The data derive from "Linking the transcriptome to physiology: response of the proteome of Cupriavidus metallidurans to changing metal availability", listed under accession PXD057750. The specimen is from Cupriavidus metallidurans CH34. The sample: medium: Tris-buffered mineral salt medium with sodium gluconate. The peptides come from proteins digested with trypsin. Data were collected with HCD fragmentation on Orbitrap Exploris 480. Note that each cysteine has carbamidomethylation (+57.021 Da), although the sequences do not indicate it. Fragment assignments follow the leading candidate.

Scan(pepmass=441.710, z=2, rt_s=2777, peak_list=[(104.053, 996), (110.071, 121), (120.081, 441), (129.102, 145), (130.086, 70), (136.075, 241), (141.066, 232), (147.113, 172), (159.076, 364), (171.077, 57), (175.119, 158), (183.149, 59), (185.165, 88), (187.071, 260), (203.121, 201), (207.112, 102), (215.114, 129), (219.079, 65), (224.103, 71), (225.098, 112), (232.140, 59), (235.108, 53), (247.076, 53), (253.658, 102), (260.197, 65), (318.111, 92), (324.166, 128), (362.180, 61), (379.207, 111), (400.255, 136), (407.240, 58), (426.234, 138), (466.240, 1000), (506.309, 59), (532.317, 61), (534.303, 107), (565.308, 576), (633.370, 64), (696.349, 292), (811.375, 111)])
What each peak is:
- 175.119: y1 +R
- 232.140: y2 +G
- 379.207: y3 +F
- 466.240: y4 +S
- 565.308: y5 +V
- 696.349: y6 +M
- 811.375: y7 +D
- 187.071: b2 +AD
- 318.111: b3 +M
- 215.114: y2-17
- 362.180: y3-17
- 159.076: a2
- 207.112: internal SF-28
- 219.079: internal DM-28
- 235.108: internal SF
- 247.076: internal DM
- 104.053: M immonium
- 120.081: F immonium
Hits: {"ADMVSFGR": 0.99}
Calculated mass: 881.4065 Da
Matched intensity: 66%
Bonds covered: 7 of 7
Taxon: Cupriavidus metallidurans
Neutral mass: 881.405 Da
Stretches of unproven order: none